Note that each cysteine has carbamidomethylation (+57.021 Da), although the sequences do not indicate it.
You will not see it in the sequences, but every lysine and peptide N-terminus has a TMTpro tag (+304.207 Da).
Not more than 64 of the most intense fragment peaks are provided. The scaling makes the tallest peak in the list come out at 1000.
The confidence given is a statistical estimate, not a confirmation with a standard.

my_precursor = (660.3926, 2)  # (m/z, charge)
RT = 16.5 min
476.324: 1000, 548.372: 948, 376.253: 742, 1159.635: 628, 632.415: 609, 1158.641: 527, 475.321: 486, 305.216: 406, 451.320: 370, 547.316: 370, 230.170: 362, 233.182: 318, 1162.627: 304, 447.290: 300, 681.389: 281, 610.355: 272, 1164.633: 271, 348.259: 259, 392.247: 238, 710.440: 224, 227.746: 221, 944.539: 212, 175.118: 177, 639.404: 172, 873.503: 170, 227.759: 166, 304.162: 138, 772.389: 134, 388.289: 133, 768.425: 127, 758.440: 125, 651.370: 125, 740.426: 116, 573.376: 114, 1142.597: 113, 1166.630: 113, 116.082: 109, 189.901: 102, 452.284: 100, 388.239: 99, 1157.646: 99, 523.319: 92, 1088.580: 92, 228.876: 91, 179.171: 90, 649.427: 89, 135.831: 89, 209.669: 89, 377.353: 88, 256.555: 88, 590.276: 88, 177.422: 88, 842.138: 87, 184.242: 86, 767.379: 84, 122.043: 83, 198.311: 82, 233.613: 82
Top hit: AAYASTK - 0.99
Chemical formula: C47[13C]14H100N10[15N]4O17
Precursor error: -2.7 ppm
Bonds covered: 6 of 6
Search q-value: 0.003
Observed mass: 1318.771 Da
Termini: one end was not made by the enzyme
Residues the ladder does not order: none
Interpreted peaks:
| m/z | ion |
|---|---|
| 376.25 | b1 |
| 305.22 | whole tag |
| 451.32 | y1 |
| 447.29 | b2 |
| 681.39 | b4 |
| 610.36 | b3 |
| 348.26 | a1 |
| 710.44 | y4 |
| 944.54 | y6 |
| 639.40 | y3 |
| 873.50 | y5 |
| 768.43 | b5 |
| 740.43 | a5 |

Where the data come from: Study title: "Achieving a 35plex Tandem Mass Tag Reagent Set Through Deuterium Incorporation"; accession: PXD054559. The biological source of the sample is Homo sapiens. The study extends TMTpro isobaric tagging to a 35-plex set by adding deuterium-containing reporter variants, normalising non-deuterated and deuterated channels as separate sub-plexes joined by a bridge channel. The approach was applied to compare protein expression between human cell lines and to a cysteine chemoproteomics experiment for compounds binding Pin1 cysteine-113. Conditions of this sample: material: cells. The digestion used trypsin. Ion dissociation was performed by HCD.